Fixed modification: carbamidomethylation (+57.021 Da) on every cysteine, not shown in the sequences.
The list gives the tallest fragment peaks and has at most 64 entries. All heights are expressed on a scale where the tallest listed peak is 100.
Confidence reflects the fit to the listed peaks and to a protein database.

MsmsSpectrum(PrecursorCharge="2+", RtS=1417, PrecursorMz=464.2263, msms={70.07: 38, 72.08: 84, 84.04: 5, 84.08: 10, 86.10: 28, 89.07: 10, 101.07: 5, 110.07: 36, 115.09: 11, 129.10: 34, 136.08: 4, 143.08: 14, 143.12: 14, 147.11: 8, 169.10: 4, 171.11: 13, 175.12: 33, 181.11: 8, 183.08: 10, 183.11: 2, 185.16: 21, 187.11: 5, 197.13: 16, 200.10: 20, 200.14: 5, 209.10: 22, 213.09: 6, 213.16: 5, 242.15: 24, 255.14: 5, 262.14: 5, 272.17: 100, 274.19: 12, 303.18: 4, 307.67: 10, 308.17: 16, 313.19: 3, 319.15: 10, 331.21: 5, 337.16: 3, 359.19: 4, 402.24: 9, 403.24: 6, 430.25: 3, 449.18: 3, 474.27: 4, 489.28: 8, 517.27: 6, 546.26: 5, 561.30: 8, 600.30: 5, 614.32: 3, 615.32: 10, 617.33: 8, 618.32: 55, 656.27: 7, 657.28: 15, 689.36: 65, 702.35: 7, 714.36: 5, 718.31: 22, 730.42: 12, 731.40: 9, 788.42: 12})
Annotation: 70.07 is P immonium; 84.04 is Q-NH3 immonium; 101.07 is Q immonium; 110.07 is H immonium; 175.12 is y1+; 181.11 is a2+; 209.10 is b2+; 255.14 is y2-NH3+; 272.17 is y2+; 319.15 is b3-H2O+; 337.16 is b3+; 656.27 is b6+
Sequences that fit:
  HAQGFDPR (0.85)
PTMs: none
Calculated mass: 926.4359 Da
Error: +2.4 ppm
Intensity explained: 28%
Bonds covered: 4 of 7
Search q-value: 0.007
Protein match: MoxR-like ATPase (RAM_05800, A0A9R0NS95)
Location: 194-201
Species: Amycolatopsis mediterranei

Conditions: The sample is from Amycolatopsis mediterranei S699. Recorded for this sample: material: cells. Proteolysis was carried out with trypsin. The instrument used was Q Exactive.